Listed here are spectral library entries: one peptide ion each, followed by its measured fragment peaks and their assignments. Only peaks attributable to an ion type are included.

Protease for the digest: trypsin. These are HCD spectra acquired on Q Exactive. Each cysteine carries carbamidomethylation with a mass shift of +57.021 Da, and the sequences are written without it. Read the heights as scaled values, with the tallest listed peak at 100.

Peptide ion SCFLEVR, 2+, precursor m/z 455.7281
112.087;7 (immonium R-NH3) | 120.081;100 (immonium F) | 158.092;18 (y1-NH3) | 175.119;59 (y1) | 233.165;12 (internal FL-CO) |
248.069;26 (b2) | 257.160;8 (y2-NH3) | 261.156;7 (internal FL) | 274.186;42 (y2) | 403.228;17 (y3) |
516.310;33 (y4) | 663.382;77 (y5)
Estimated confidence: 99%